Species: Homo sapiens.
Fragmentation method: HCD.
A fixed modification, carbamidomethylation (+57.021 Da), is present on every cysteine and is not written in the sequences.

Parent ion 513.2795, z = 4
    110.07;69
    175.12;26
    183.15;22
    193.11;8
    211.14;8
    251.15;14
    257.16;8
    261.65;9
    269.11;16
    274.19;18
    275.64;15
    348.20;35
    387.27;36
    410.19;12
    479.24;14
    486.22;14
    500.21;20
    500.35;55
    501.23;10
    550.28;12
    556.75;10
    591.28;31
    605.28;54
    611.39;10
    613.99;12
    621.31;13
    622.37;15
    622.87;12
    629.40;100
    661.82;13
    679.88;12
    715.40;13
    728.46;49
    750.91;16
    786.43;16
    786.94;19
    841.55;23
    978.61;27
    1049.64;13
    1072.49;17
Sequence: PLHMAAADGHAHIVELLVR (0.99)
Modifications: none; Backbone bonds with an ion: 15 of 18; Species: Homo sapiens; Observed mass: 2049.089 Da
Ion assignments:
- y5, 629.40
- imm H, 110.07
- y4, 500.35
- b12++, 605.28
- y6, 728.46
- y3, 387.27
- b3, 348.20
- y8, 978.61
- y1, 175.12
- y7, 841.55
- a2, 183.15
- y15++ isotope, 786.94
- y2, 274.19
- b11, 1072.49
- y15++, 786.43
- y14++, 750.91
- HM internal, 269.11
- b5++, 275.64
- LH internal, 251.15
- b4, 479.24
- b6, 621.31
- b13++, 661.82
- y13++, 715.40
- y9, 1049.64
- y12++, 679.88
- b5, 550.28
- y17+++, 613.99
- b10++, 501.23
- y5-H2O, 611.39
- y2-NH3, 257.16
- b2, 211.14